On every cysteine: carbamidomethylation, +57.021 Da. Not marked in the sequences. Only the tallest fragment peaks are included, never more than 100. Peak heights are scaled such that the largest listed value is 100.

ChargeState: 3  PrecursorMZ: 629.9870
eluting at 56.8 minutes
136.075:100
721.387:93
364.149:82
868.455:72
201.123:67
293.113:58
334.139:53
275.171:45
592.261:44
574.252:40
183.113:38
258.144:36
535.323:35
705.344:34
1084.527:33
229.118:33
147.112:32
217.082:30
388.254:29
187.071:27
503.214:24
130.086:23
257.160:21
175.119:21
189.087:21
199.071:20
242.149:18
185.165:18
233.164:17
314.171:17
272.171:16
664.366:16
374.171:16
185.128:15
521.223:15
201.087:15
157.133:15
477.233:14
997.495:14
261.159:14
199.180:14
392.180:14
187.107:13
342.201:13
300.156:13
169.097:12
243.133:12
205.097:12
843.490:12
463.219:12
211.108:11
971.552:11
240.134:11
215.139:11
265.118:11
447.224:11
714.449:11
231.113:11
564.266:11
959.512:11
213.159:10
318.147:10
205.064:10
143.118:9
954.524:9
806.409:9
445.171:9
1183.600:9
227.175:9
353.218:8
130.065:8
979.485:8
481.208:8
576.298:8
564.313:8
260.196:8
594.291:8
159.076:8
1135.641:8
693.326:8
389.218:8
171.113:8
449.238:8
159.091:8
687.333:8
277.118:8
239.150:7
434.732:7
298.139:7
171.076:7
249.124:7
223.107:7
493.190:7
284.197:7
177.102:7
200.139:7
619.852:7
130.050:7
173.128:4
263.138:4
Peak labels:
130.086 → y(1)-NH3
136.075 → immonium Y
147.112 → y(1)
157.133 → AI-CO internal
159.076 → GE-CO internal
169.097 → VS-H2O internal
177.102 → FG-CO internal
185.128 → AI internal
185.165 → IV-CO internal
187.071 → GE internal
187.107 → VS internal
189.087 → SE-CO internal
199.071 → SE-H2O internal
201.087 → EA internal
201.123 → a(2)
205.097 → FG internal
211.108 → b(2)-H2O
213.159 → IV internal
217.082 → SE internal
229.118 → b(2)
233.164 → FL-CO internal
242.149 → LQ internal
249.124 → EF-CO internal
257.160 → y(2)-H2O
258.144 → y(2)-NH3
261.159 → FL internal
263.138 → VY internal
265.118 → YE-CO internal
275.171 → y(2)
277.118 → EF internal
284.197 → AIV internal
293.113 → YE internal
314.171 → EAI internal
334.139 → EFG internal
364.149 → YEA internal
374.171 → b(3)-H2O
388.254 → y(3)
389.218 → FLQ internal
392.180 → b(3)
434.732 → y(7)++
447.224 → GEFL internal
463.219 → VYEA internal
477.233 → YEAI internal
481.208 → FGEF internal
503.214 → b(4)-H2O
521.223 → b(4)
535.323 → y(4)
564.266 → a(5)
574.252 → b(5)-H2O
592.261 → b(5)
664.366 → y(5)
687.333 → b(6)-H2O
705.344 → b(6)
721.387 → y(6)
868.455 → y(7)
979.485 → y(8)-H2O
997.495 → y(8)
1084.527 → y(9)
1183.600 → y(10)
Best candidate: EVYEAIVSEFGEFLQK, secure, 99%
Mods: none | Precursor mass error: +4.7 ppm | Cleavages seen: 14 of 15 | Source protein: sulfate adenylyltransferase (Cthe_2537, A3DIG0) | Protein positions: 154-169 | Precursor neutral mass: 1886.939 Da

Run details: Recorded for this sample: organism: SEM1b microbial consortium (Ruminiclostridium thermocellum, Coprothermobacter proteolyticus, Methanothermobacter thermautotrophicus and others); material: cells from culture; medium: spruce cellulose medium; time: 18 h. The enzyme used for digestion was trypsin. Data were collected with HCD fragmentation on Q Exactive.